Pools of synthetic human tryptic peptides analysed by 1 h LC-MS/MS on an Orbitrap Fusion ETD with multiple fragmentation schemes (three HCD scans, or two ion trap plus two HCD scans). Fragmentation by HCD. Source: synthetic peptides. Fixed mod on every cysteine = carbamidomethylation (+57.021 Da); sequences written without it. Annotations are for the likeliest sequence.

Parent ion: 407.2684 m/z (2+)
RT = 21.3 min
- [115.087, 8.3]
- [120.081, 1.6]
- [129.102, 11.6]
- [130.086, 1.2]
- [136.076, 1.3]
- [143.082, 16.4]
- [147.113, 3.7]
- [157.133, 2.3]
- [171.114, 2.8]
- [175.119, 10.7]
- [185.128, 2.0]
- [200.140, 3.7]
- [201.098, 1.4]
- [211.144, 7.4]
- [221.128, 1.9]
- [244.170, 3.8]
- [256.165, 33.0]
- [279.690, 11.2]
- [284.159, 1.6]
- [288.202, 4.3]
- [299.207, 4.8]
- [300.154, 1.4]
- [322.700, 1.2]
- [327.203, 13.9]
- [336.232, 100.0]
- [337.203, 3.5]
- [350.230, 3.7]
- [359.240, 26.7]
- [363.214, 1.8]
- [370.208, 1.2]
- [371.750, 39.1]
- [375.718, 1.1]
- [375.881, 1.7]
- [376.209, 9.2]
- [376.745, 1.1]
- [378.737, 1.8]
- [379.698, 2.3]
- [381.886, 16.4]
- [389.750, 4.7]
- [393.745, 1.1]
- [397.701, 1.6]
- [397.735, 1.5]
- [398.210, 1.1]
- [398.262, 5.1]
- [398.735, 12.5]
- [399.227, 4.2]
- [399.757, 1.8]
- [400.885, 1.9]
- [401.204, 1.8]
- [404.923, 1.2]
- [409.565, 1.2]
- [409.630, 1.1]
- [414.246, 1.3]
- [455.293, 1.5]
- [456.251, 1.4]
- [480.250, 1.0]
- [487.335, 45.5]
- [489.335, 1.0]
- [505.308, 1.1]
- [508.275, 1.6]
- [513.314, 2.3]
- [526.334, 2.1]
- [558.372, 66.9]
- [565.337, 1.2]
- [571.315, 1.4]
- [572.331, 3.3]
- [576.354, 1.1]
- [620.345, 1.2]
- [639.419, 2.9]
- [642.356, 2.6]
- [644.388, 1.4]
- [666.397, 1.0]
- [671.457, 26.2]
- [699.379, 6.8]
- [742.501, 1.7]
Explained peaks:
  175.119 y1 +R
  288.202 y2 +L
  359.240 y3 +A
  487.335 y4 +K
  244.170 y4²⁺
  558.372 y5 +A
  279.690 y5²⁺
  671.457 y6 +L
  336.232 y6²⁺
  371.750 y7²⁺ +A
  143.082 b2 +AA
  256.165 b3 +L
  327.203 b4 +A
  455.293 b5 +K
  526.334 b6 +A
  639.419 b7 +L
  115.087 a2
  299.207 a4
  398.262 p-H2O²⁺
  157.133 AL-CO internal
  185.128 AL internal
  200.140 AK internal
Suggested sequence: AALAKALR (prob. 99%)
Mods: none; Chemical formula: C36H68N12O9; Error: -1.2 ppm; Order not fixed by the main ion series: none